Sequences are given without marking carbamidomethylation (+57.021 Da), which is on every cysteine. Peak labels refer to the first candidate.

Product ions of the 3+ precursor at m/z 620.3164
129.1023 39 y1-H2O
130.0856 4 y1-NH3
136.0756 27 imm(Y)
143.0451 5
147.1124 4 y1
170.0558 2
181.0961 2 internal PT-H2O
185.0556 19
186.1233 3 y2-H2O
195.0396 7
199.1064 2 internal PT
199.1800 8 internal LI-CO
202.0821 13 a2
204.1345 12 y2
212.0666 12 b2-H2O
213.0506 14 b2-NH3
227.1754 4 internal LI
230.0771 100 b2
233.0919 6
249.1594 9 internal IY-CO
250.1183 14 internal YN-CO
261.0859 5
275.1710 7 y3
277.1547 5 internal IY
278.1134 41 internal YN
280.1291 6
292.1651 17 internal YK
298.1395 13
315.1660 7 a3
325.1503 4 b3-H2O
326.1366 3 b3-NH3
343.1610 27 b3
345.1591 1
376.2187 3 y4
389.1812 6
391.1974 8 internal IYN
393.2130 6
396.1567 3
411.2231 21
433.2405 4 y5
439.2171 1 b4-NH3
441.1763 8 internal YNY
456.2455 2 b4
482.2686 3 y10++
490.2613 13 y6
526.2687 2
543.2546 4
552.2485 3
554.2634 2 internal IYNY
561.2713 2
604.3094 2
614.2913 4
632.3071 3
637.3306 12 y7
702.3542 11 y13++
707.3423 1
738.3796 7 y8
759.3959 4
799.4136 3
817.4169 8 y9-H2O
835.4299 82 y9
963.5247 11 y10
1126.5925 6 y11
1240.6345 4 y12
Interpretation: DNLIYNYKPTFGGTAGK, probability 99%
Modifications: none | Bond coverage: 15 of 16 | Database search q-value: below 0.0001 | Protein match: Uncharacterized protein (GLYMA_13G267900, A0A0R0GUI6) | Protein positions: 150-166 | Organism: Glycine max | Precursor neutral mass: 1857.927 Da

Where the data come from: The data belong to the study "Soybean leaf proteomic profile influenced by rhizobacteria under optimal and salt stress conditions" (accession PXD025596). Species sampled: Glycine max. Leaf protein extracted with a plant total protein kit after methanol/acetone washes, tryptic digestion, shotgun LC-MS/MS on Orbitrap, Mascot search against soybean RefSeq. Experimental condition: material: leaf; setting: growth chamber, vermiculite; time: 28 days after planting. Proteolytic enzyme: trypsin. Instrument = Q Exactive HF.